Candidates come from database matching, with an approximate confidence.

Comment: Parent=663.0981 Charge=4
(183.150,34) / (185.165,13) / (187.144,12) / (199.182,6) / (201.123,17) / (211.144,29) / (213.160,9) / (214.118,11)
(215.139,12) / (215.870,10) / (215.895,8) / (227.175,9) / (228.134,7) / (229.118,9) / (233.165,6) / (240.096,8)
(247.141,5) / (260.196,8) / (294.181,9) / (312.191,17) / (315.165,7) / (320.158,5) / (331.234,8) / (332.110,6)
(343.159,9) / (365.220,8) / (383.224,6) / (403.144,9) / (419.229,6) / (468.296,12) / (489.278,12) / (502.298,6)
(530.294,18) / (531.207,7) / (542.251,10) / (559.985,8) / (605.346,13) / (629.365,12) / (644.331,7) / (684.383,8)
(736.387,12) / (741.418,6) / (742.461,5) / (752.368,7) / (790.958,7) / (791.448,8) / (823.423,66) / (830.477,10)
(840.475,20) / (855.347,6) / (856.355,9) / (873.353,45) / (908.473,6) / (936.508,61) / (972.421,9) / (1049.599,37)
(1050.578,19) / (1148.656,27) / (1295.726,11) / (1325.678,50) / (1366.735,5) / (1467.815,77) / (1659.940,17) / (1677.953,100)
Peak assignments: y2 +LK = 260.196; y3 +A = 331.234; y4 +H = 468.296; y5 +H = 605.346; y6 +M = 736.387; y7 +S = 823.423; y8 +I = 936.508; y9 +L = 1049.599; y10 +V = 1148.656; y11 +F = 1295.726; y13 +TA = 1467.815; y14^2+ +L = 790.958; y15 +P = 1677.953; y15^3+ = 559.985; b3 +GGV = 214.118; b4 +E = 343.159; b6 +QA = 542.251; b9 +TDD = 873.353; b10 +V = 972.421; y15-18 = 1659.940; y15-18^2+ = 830.477; b9-18 = 855.347; a4 = 315.165; internal PL-28 = 183.150; internal VL-28 = 185.165; internal LT-28 = 187.144; internal LI-28 = 199.182; internal IS = 201.123; internal PL = 211.144; internal VL = 213.160; internal LT = 215.139; internal LI = 227.175; internal VE = 229.118; internal FV = 247.141; internal PLT-18 = 294.181; internal PLT = 312.191; internal TAF = 320.158; internal TDD = 332.110; internal ATDD = 403.144; internal TAFV = 419.229; internal PLTAF = 530.294; internal PLTAFV = 629.365
Proposed peptide: GGVEQATDDVPLTAFVLISMHHALK
Assignment confidence: 99%
Modified residues: none; Formula: C118H189N31O36S; Calculated monoisotopic mass: 2648.3632 Da; Precursor error: +0.0 ppm; Cleavages seen: 17 of 24; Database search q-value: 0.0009; Taxon: Danio rerio; Order not fixed by the main ion series: G1-V3, Q5-A6, T7-D9, T13-A14, L24-K25

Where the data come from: Species of origin: Danio rerio. The sample: material: regenerating mandible tissue. The proteins had been digested by trypsin. The instrument in this experiment was Q Exactive HF. Note that fragments of known charge are reported as if singly charged.